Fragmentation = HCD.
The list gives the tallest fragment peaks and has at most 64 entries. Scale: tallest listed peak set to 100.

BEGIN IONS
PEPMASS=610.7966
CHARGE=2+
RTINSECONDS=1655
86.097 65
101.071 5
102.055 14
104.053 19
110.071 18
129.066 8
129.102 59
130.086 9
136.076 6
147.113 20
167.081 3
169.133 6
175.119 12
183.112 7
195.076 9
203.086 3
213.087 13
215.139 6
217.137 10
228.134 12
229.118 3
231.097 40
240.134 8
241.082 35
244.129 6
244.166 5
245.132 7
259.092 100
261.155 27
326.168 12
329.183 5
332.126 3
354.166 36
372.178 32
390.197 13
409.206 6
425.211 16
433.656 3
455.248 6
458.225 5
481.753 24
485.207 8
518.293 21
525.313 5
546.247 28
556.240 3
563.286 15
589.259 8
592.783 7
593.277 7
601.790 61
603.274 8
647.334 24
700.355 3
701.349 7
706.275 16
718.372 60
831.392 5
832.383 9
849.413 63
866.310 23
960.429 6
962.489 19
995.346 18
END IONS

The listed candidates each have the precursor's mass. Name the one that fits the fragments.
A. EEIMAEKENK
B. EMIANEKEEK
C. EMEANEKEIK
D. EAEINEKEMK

A, i.e. EEIMAEKENK. Number of matched b and y ions: 14 for A, 1 for B, 1 for C and 1 for D.

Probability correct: 0.99
Matched peaks:
147.11: y1 +K
261.16: y2 +N
390.20: y3 +E
518.29: y4 +K
647.33: y5 +E
718.37: y6 +A
849.41: y7 +M
425.21: y7++
962.49: y8 +I
481.75: y8++
259.09: b2 +EE
372.18: b3 +I
831.39: b7
960.43: b8 +E
129.10: y1-H2O
130.09: y1-NH3
244.13: y2-NH3
700.36: y6-H2O
701.35: y6-NH3
832.38: y7-NH3
241.08: b2-H2O
354.17: b3-H2O
485.21: b4-H2O
556.24: b5-H2O
102.06: a1
231.10: a2
601.79: precursor-H2O++
203.09: int MA
217.14: int IM-CO
245.13: int IM
329.18: int AEK
332.13: int MAE
458.23: int AEKE
86.10: L/I immonium
104.05: M immonium